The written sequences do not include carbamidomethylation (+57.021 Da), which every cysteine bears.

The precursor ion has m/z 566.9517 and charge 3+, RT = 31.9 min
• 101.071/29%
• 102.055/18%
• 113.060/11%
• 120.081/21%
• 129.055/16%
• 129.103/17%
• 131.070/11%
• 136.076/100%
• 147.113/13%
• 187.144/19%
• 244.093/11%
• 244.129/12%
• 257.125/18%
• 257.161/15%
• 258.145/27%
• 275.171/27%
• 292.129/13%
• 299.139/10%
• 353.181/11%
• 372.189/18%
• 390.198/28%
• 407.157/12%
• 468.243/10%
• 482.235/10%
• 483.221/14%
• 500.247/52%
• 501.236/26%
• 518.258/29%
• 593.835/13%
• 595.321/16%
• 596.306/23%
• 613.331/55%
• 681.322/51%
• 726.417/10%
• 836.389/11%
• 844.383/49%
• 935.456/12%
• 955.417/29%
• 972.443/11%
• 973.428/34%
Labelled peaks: 147.113 (y1), 275.171 (y2), 390.198 (y3), 518.258 (y4), 681.322 (y5), 844.383 (y6), 972.443 (y7), 244.129 (b3), 372.189 (b4), 500.247 (b5), 613.331 (b6), 726.417 (b7), 129.103 (y1-H2O), 257.161 (y2-H2O), 258.145 (y2-NH3), 501.236 (y4-NH3), 955.417 (y7-NH3), 482.235 (b5-H2O), 483.221 (b5-NH3), 595.321 (b6-H2O), 596.306 (b6-NH3), 244.093 (internal-QD), 257.125 (internal-QQ), 292.129 (internal-QY), 407.157 (internal-YQD), 101.071 (imm. Q), 136.076 (imm. Y)
Interpretation: SGVQQLIQYYQDQK picked at isotope +1
Confidence in the match: 0.70
Close rivals: SGVQQLIQ(+0.98)YYQDQK - 0.15
Protein: Apolipoprotein F (APOF, Q13790)
Position in protein: 251-264

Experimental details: Biological source: Homo sapiens. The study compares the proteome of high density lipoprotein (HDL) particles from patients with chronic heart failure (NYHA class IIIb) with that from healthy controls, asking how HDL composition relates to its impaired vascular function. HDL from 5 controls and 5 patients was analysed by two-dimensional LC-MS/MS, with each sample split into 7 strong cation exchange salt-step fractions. Conditions of this sample: material: high density lipoprotein (HDL) particles; clinical group: chronic heart failure, NYHA class IIIb; fraction: SCX salt step 50 mM; method: 2D SCX/RP LC-MS/MS, Q Exactive. Peptides were produced with trypsin as the protease. The data were collected using HCD fragmentation.